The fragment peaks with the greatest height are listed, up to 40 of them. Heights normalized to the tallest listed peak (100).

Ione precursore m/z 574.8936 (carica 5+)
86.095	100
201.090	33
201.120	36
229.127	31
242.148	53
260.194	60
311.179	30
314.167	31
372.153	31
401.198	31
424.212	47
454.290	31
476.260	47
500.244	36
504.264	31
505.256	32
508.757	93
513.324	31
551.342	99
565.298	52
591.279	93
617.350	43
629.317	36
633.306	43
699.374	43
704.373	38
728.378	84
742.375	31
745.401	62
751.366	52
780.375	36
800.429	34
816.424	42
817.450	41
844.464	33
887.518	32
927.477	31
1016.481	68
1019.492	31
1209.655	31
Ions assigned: 260.194 -> y2 | 504.264 -> y4 | 617.350 -> y5 | 745.401 -> y6 | 513.324 -> b4 | 699.374 -> b6 | 800.429 -> b7 | 1016.481 -> b9 | 508.757 -> b9++ | 565.298 -> b10++ | 629.317 -> b11++ | 728.378 -> y6-NH3 | 927.477 -> y8-NH3 | 500.244 -> b9-NH3++ | 1019.492 -> b18-NH3++ | 242.148 -> int. LQ | 314.167 -> int. IAE | 86.095 -> immonium L/I
Interpretation: RKLDGETTDLQDQIAELQAQIDELK (prob. 0.90)
Molecular formula: C121H204N34O46
Explained intensity: 50%
Bonds covered: 10 of 24
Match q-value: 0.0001
Order not fixed by the main ion series: R1-D4, G5-E6, T8-D9, D12-A19, D22-E23, L24-K25

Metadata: Organism: Homo sapiens. Sample conditions: strain: 201B7 induced pluripotent stem cell line (passage 32); material: cell lysate tryptic digest. Peptides were generated by digestion with trypsin. Instrument used: TripleTOF 5600.